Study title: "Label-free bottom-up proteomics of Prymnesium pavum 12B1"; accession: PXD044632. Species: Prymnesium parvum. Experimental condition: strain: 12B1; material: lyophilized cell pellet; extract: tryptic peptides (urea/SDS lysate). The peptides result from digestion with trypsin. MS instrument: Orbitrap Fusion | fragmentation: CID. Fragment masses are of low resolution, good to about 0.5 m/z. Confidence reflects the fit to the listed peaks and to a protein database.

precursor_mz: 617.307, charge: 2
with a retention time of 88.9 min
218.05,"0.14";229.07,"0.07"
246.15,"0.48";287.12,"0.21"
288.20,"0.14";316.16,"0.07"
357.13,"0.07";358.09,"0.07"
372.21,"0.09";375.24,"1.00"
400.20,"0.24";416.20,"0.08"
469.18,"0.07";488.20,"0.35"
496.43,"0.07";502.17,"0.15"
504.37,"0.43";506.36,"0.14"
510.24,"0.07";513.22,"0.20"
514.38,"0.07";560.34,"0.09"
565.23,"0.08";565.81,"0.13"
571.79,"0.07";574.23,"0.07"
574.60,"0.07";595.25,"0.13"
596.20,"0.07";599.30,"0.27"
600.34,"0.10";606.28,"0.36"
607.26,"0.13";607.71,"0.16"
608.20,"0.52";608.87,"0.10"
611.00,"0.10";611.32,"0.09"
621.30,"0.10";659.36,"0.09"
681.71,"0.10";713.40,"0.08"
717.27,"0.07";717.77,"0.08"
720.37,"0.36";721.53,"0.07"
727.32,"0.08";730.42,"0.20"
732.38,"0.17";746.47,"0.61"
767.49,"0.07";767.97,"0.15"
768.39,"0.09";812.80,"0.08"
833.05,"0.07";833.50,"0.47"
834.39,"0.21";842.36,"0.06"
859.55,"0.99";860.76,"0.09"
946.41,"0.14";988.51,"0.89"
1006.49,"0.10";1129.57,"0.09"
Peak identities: a2 = 218.05 | b2-NH3 = 229.07 | b2 = 246.15 | b3-H2O = 357.13 | b3-NH3 = 358.09 | y3 or b3 = 375.24 | b4 = 488.20 | y4 = 504.37 | y9^2+ = 560.34 | b5-H2O or y5-H2O = 599.30 | precursor-H2O^2+ = 608.20 | b6-NH3 = 713.40 | b6 = 730.42 | y6 = 746.47 | y7 = 859.55 | b8 = 946.41 | y8 = 988.51
Proposed peptides:
1. NMELELESLR 0.99
Formula: C51H88N14O19S; Source protein: Cilia- and flagella-associated protein 36 (AB1Y20_014720, A0AB34IDY0); Organism: Prymnesium parvum; Observed mass: 1232.599 Da